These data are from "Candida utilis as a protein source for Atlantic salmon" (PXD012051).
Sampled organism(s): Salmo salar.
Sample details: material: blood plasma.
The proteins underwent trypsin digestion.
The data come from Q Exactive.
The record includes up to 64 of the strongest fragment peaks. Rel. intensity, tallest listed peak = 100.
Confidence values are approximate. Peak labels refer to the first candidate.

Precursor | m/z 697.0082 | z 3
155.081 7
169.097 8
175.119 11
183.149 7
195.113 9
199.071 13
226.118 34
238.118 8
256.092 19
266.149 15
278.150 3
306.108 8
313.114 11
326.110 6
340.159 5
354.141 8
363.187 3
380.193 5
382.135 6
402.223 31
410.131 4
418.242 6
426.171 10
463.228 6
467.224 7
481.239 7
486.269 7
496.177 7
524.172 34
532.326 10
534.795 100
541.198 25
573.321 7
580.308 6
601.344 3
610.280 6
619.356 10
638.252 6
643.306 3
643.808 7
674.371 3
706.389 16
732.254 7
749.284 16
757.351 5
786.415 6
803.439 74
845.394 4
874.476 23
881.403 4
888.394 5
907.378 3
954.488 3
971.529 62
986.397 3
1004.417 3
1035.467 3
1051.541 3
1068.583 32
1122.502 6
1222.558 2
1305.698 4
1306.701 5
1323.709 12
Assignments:
175.119	y1
532.326	y4
619.356	y5
706.389	y6
803.439	y7
402.223	y7 2+
874.476	y8
971.529	y9
486.269	y9 2+
1068.583	y10
534.795	y10 2+
1323.709	y13
199.071	b2
256.092	b3
313.114	b4
541.198	b6
638.252	b7
418.242	y3-NH3
601.344	y5-H2O
786.415	y7-NH3
1305.698	y13-H2O
410.131	b5-NH3
524.172	b6-NH3
749.284	b8-NH3
155.081	int PG
169.097	int PA
195.113	int PP
226.118	int PQ
266.149	int PPA
326.110	int N[Ammonia-loss]GGN
340.159	int NPQ
380.193	int PQPG
481.239	int PQPGT
1306.701	y13-H2O 13C
Putative peptide: TN[Ammonia-loss]GGNNPQPGTPPAPSSPFLR
Match confidence: 70%
Measured neutral mass: 2088.003 Da